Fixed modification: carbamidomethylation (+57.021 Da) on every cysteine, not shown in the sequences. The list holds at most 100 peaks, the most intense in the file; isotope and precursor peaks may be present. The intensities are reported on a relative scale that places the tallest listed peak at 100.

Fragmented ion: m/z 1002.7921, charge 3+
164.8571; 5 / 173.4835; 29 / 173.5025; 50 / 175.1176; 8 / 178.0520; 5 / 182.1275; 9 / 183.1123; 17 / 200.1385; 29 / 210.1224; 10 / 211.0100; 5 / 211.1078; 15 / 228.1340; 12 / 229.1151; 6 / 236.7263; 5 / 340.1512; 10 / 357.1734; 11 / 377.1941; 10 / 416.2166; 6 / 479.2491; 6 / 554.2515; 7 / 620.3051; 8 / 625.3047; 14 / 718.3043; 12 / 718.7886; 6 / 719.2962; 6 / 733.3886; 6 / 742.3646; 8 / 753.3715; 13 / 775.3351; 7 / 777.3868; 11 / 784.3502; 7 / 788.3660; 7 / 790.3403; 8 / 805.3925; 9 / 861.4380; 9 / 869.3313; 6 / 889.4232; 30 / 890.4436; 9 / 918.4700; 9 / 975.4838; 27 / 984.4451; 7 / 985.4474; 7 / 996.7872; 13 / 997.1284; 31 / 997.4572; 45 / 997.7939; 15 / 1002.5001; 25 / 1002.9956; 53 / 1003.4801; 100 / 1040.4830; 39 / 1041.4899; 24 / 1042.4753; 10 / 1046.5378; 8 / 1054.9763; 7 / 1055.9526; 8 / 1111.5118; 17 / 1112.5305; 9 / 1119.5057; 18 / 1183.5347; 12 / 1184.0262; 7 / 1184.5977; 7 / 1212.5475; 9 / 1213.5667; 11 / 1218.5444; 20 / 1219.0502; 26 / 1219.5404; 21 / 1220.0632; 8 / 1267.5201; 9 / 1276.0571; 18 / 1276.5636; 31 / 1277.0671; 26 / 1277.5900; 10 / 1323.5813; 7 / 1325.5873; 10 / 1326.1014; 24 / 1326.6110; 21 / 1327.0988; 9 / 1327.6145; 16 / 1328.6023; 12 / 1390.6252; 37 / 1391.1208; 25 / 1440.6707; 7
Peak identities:
* 175.1176 = y1
* 200.1385 = a2
* 210.1224 = b2-H2O
* 211.1078 = b2-NH3
* 228.1340 = b2
* 340.1512 = b3-NH3
* 357.1734 = b3
* 377.1941 = y3
* 554.2515 = b5-NH3
* 625.3047 = y5
* 753.3715 = y6
* 777.3868 = y14++
* 996.7872 = prec-H2O+++
* 997.1284 = prec-NH3+++
* 997.4572 = prec-NH3+++ 13C
* 997.7939 = prec-NH3+++ 13C2
* 1040.4830 = y9
* 1041.4899 = y9 13C
* 1054.9763 = y18++
* 1111.5118 = y10
* 1212.5475 = y11
* 1218.5444 = y21++
* 1219.0502 = y21++ 13C
* 1267.5201 = y22-NH3++
* 1276.0571 = y22++
* 1276.5636 = y22++ 13C
* 1277.0671 = y22++ 13C2
* 1325.5873 = y23++
* 1440.6707 = y13
Putative peptide: QVEVDAQQCMLEILDTAGTEQFTAMR with a sodium ion in place of a proton (+21.982 Da) (unlocalised)
Posterior probability: 0.90
From protein: Ras-related protein Rap-1b (Rap1b, Q99JI6)
Location: 43-68

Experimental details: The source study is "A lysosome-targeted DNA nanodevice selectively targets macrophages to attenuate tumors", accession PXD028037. Sample source (organism): Mus musculus. The digestion used trypsin. Run on Orbitrap Fusion Lumos, fragmented with HCD.